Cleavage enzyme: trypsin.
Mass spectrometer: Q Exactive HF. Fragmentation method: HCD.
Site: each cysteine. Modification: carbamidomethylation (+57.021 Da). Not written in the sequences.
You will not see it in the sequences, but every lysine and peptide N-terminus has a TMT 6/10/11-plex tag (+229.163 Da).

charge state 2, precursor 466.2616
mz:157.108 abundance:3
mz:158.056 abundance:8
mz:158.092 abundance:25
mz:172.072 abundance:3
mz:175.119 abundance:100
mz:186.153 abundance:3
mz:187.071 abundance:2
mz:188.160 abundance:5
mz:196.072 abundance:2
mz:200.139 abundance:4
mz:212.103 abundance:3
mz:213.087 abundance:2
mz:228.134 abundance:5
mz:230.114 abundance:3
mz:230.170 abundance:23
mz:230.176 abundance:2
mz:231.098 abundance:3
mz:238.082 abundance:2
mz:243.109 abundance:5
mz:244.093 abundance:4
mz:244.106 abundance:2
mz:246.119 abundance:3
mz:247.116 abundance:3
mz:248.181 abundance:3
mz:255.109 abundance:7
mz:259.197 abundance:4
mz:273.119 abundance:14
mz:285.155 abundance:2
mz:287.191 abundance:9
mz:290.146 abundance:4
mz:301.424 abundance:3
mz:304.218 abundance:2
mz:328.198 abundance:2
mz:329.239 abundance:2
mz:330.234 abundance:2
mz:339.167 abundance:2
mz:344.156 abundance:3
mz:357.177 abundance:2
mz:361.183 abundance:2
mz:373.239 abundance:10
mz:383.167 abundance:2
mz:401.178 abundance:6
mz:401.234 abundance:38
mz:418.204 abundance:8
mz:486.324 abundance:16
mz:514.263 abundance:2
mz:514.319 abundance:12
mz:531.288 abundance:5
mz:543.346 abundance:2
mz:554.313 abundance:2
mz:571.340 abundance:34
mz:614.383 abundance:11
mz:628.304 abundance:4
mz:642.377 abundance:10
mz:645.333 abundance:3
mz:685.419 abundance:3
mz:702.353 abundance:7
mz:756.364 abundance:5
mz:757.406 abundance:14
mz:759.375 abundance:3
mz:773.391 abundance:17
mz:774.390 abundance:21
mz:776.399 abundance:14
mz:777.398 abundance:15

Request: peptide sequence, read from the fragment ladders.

The precursor, m/z 466.2616 with charge state 2+, has neutral mass 930.509 Da.

For the y series, read from the C-terminus and start from water plus a proton (19.018):
y1 175.119: +156.101 = R
y2 290.146: +115.027 = D
y3 361.183: +71.037 = A
y4 418.204: +57.021 = G
y5 531.288: +113.084 = L/I
y6 645.333: +114.045 = N
Last y -> MH+ (whole peptide): 286.18 = G with the terminal +229.16

b ions read from the N-terminal end; the starting point is a proton (1.007):
b1 287.191: +286.184 = G with the terminal +229.16
b2 401.234: +114.043 = N
b3 514.319: +113.085 = L/I
b4 571.340: +57.021 = G
b5 642.377: +71.037 = A
b6 757.406: +115.029 = D
Gap from the last b ion to MH+ - H2O: 156.10 = R

The peptide in the match is GNLGADR, at 930.509 Da by calculation. The steps do not tell L from I, so the letters chosen there are not shown by the ladders.

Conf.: 0.99
Matched peaks: 157.108 = y1-H2O | 158.092 = y1-NH3 | 175.119 = y1 | 187.071 = int AD | 200.139 = int NL-CO | 228.134 = int NL | 230.170 = whole tag | 244.093 = int GAD | 259.197 = a1 | 273.119 = y2-NH3 | 285.155 = int NLG | 287.191 = b1 | 290.146 = y2 | 344.156 = y3-NH3 | 357.177 = int LGAD | 361.183 = y3 | 373.239 = a2 | 401.178 = y4-NH3 | 401.234 = b2 | 418.204 = y4 | 486.324 = a3 | 514.263 = y5-NH3 | 514.319 = b3 | 531.288 = y5 | 543.346 = a4 | 554.313 = b4-NH3 | 571.340 = b4 | 614.383 = a5 | 628.304 = y6-NH3 | 642.377 = b5 | 645.333 = y6 | 757.406 = b6